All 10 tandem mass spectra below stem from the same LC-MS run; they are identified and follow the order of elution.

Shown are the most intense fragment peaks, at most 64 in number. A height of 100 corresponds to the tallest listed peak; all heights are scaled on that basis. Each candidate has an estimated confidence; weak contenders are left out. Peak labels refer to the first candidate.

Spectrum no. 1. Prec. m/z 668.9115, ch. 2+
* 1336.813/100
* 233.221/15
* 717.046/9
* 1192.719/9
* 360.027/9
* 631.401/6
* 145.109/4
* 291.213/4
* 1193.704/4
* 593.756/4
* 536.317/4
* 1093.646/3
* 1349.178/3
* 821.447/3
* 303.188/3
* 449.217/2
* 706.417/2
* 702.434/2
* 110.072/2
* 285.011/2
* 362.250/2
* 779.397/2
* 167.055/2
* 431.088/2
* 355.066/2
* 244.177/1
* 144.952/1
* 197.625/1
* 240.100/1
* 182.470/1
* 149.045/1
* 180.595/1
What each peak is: 145.109: cleaved tag; 244.177: b1; 291.213: y1; 362.250: y2; 536.317: y4; 631.401: b3; 702.434: b4; 706.417: y6; 821.447: y7; 1093.646: y8; 1336.813: p
Rank 1: [iTRAQ4plex]-VK[iTRAQ4plex]DAVSSAK[iTRAQ4plex]
Certainty: 0.90
Mods: an iTRAQ 4-plex tag on the N-terminus, an iTRAQ 4-plex tag on K2 and an iTRAQ 4-plex tag on K9
Precursor error: -0.2 ppm
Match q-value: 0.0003
Residues whose order the peaks leave open: none

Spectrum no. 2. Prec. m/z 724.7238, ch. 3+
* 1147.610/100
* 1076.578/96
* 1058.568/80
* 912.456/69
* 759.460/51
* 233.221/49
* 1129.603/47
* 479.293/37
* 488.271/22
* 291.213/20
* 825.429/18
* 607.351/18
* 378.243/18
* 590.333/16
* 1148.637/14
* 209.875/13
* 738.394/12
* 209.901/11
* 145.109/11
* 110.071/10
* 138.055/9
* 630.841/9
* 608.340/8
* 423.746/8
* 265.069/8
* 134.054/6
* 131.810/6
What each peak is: 145.109: cleaved tag; 291.213: y1; 378.243: y2; 423.746: b5++; 479.293: y3; 488.271: b6++; 590.333: y4-NH3; 607.351: y4; 738.394: y5; 759.460: b4; 825.429: y6; 912.456: y7; 1058.568: b7-H2O; 1076.578: b7; 1129.603: b8-H2O; 1147.610: b8
Rank 1: [iTRAQ4plex]-K[iTRAQ4plex]LNDSETAISSMQTSK[iTRAQ4plex]
Certainty: 0.99
Mods: an iTRAQ 4-plex tag on the N-terminus, an iTRAQ 4-plex tag on K1 and an iTRAQ 4-plex tag on K16
Precursor error: +1.2 ppm
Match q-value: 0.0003
Residues whose order the peaks leave open: K1-D4

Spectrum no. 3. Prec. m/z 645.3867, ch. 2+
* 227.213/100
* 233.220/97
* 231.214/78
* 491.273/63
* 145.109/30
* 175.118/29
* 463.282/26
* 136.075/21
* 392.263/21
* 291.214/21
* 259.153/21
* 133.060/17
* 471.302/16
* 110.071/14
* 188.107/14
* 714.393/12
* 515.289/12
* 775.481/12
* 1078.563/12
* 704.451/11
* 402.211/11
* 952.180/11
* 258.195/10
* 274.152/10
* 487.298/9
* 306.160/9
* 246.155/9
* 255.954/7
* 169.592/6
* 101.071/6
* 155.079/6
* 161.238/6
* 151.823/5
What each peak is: 101.071: immonium Q; 145.109: cleaved tag; 246.155: a1; 274.152: b1; 291.214: y1; 392.263: y2; 402.211: b2; 487.298: a3; 515.289: b3; 704.451: y5; 714.393: b5; 775.481: y6
Rank 1: [iTRAQ4plex]-EQLAQLATK[iTRAQ4plex]
Certainty: 0.99
Mods: an iTRAQ 4-plex tag on the N-terminus and an iTRAQ 4-plex tag on K9
Precursor error: -0.5 ppm
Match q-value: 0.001
Residues whose order the peaks leave open: L6-A7

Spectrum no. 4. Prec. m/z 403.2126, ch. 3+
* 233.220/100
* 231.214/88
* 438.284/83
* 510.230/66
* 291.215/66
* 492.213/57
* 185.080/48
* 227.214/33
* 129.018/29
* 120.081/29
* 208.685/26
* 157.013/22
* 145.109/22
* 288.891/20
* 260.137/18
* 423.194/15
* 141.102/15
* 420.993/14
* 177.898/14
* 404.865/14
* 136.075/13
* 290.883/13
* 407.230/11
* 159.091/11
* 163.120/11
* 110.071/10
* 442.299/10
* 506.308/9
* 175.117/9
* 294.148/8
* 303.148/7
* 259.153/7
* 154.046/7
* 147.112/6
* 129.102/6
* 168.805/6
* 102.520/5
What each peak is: 120.081: immonium F; 136.075: immonium Y; 145.109: cleaved tag; 260.137: b1; 291.215: y1; 423.194: b2; 438.284: y2; 492.213: b3-H2O; 510.230: b3
Rank 1: [iTRAQ4plex]-DYSPYFK[iTRAQ4plex]
Certainty: 0.95
Mods: an iTRAQ 4-plex tag on the N-terminus and an iTRAQ 4-plex tag on K7
Precursor error: -0.4 ppm
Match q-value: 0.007
Residues whose order the peaks leave open: P4-Y5

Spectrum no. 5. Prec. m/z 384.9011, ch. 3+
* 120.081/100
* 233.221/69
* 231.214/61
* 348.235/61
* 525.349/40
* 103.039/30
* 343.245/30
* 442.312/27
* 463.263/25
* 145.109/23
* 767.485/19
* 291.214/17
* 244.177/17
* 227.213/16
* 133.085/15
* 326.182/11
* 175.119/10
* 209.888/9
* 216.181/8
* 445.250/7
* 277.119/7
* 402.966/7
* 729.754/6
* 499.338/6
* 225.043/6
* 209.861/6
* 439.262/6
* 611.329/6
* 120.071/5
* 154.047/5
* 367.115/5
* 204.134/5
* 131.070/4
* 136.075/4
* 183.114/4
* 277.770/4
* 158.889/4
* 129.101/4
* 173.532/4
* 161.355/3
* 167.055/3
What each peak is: 120.081: immonium F; 145.109: cleaved tag; 216.181: a1; 244.177: b1; 291.214: y1; 343.245: b2; 348.235: y2; 442.312: b3; 445.250: y3-H2O; 463.263: y3; 525.349: b4-H2O
Rank 1: [iTRAQ4plex]-VVVTFDGK[iTRAQ4plex]
Certainty: 0.99
Mods: an iTRAQ 4-plex tag on the N-terminus and an iTRAQ 4-plex tag on K8
Precursor error: +1.8 ppm
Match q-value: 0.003
Residues whose order the peaks leave open: T4-F5

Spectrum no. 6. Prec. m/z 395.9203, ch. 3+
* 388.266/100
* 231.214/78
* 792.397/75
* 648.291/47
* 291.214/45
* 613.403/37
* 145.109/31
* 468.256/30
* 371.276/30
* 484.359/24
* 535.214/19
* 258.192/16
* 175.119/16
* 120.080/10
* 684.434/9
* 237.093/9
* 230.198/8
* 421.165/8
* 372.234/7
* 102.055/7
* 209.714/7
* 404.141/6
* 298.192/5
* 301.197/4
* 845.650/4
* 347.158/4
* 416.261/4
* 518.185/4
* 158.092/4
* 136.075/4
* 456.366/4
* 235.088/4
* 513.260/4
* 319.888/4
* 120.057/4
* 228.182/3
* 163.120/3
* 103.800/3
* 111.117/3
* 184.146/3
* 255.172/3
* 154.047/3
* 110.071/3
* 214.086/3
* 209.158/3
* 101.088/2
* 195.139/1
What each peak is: 102.055: immonium E; 145.109: cleaved tag; 230.198: a1; 258.192: b1; 291.214: y1; 371.276: b2; 388.266: y2; 456.366: a3; 484.359: b3; 613.403: b4; 684.434: b5
Rank 1: [iTRAQ4plex]-LLLEANPK[iTRAQ4plex]
Certainty: 0.99
Mods: an iTRAQ 4-plex tag on the N-terminus and an iTRAQ 4-plex tag on K8
Precursor error: +1.5 ppm
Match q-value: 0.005
Residues whose order the peaks leave open: none

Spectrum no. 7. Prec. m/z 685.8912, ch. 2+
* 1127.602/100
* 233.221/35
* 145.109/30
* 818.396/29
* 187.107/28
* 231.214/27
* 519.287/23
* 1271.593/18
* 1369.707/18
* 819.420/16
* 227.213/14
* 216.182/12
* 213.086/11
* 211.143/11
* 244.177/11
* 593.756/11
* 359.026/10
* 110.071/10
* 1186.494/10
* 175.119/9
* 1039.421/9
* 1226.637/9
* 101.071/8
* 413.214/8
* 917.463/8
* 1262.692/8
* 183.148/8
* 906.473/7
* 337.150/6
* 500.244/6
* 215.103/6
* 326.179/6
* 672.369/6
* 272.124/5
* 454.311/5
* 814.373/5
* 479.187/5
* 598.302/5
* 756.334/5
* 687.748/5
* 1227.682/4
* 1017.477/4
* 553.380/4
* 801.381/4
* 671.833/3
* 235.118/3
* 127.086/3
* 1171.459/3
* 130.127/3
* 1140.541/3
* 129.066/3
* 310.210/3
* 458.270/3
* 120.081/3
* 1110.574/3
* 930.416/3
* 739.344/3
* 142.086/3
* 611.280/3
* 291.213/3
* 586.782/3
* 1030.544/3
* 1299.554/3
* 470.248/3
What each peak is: 145.109: cleaved tag; 175.119: y1; 216.182: a1; 244.177: b1; 310.210: int. PIV; 454.311: b3; 519.287: y5; 553.380: b4; 801.381: y8-NH3; 818.396: y8; 917.463: y9; 1030.544: y10; 1110.574: y11-NH3; 1127.602: y11
Rank 1: [iTRAQ4plex]-VPIVPSDGSISR
Certainty: 0.99
Mods: an iTRAQ 4-plex tag on the N-terminus
Precursor error: -0.6 ppm
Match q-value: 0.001
Residues whose order the peaks leave open: P5-D7, G8-S11

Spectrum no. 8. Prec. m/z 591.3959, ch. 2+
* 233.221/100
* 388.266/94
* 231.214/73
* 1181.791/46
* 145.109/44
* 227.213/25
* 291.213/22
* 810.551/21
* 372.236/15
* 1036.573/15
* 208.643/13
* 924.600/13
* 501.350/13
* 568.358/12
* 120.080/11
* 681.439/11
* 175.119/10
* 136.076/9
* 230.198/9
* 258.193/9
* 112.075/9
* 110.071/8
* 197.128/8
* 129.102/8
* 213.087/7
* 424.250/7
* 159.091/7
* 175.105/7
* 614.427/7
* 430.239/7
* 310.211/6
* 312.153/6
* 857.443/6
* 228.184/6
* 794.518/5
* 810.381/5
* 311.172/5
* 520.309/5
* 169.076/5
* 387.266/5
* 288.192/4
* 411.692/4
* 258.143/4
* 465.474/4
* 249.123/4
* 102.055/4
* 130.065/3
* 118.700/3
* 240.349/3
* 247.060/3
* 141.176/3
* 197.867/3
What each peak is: 145.109: cleaved tag; 230.198: a1; 258.193: b1; 291.213: y1; 310.211: int. PVL; 311.172: int. NPV; 372.236: b2; 388.266: y2; 424.250: int. NPVL; 501.350: y3; 568.358: b4; 614.427: y4; 681.439: b5; 794.518: b6; 810.551: y6; 924.600: y7
Rank 1: [iTRAQ4plex]-INPVLLPK[iTRAQ4plex]
Certainty: 0.99
Mods: an iTRAQ 4-plex tag on the N-terminus and an iTRAQ 4-plex tag on K8
Precursor error: -1.2 ppm
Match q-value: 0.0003
Residues whose order the peaks leave open: P3-V4

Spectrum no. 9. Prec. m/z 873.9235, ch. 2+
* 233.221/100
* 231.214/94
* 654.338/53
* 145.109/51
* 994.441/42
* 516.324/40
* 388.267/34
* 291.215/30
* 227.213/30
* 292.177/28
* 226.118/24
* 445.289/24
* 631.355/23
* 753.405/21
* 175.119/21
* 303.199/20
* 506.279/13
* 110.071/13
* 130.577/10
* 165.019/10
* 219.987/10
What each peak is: 145.109: cleaved tag; 226.118: int. AGP; 291.215: y1; 292.177: b1; 388.267: y2; 445.289: y3; 516.324: y4; 631.355: y5; 654.338: b5; 753.405: b6; 994.441: y8
Rank 1: [iTRAQ4plex]-FFSGAVVC[Methylthio]DDAGPK[iTRAQ4plex]
Certainty: 0.99
Mods: an iTRAQ 4-plex tag on the N-terminus, methylthio (MMTS) blocking on C8 and an iTRAQ 4-plex tag on K14
Precursor error: -2.1 ppm
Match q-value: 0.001
Residues whose order the peaks leave open: F2-A5, V7-D9

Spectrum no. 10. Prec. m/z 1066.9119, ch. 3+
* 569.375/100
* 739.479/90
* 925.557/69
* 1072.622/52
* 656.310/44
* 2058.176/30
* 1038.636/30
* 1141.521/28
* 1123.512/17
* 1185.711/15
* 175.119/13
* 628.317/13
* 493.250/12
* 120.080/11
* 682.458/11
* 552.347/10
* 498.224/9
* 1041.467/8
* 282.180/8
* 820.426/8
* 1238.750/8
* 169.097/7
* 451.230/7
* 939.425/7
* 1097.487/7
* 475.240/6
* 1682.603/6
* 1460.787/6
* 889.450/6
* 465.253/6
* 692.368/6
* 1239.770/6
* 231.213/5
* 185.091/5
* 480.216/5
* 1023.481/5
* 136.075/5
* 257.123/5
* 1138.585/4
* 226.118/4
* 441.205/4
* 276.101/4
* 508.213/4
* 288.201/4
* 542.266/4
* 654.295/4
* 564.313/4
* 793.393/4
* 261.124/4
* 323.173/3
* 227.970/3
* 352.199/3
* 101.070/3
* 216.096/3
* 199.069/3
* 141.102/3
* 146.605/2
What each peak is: 101.070: immonium Q; 120.080: immonium F; 136.075: immonium Y; 141.102: int. PA-CO; 169.097: int. PA; 175.119: y1; 216.096: int. QS; 226.118: int. PQ; 257.123: int. QQ; 261.124: int. YP; 282.180: int. IPA; 288.201: y2; 451.230: int. PPQQ; 465.253: a4; 475.240: b4-H2O; 493.250: b4; 552.347: y5-NH3; 564.313: int. PPQQL; 569.375: y5; 628.317: a5; 656.310: b5; 682.458: y6; 692.368: int. PPQQLQ; 739.479: y7; 925.557: y8; 939.425: b8; 1038.636: y9; 1123.512: b10-H2O; 1141.521: b10; 1238.750: y11; 2058.176: y18
Rank 1: [iTRAQ4plex]-GGSFYPGETTPPQQLQQSILWGIPALLR
Certainty: 0.90
Mods: an iTRAQ 4-plex tag on the N-terminus
Precursor error: +4.5 ppm
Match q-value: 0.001
Residues whose order the peaks leave open: G1-F4, P6-E8, P11-Q17, S18-I19, P24-L26

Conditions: The study covers Triticum aestivum and Triticum turgidum subsp. durum. Amylase/trypsin inhibitors (ATIs) were silenced in common wheat (Bobwhite, by RNAi) and durum wheat (Svevo, by CRISPR-Cas9 editing), and controls and silenced lines were compared by several LC-MS/MS quantitation approaches. In this iTRAQ dataset each durum or common wheat repetition combined the control cultivar (two channels) and one silenced line (two channels) in a 4-plex, fractionated into 12 high-pH fractions. Sample conditions: material: wholemeal flour (grain); extract: total extractable protein (50% 1-propanol, Tris-HCl, DTT), tryptic peptides; itraq mix: control cultivar (114, 116) and ATI-silenced line (115, 117). The digestion used trypsin. Which instrument? Q Exactive HF.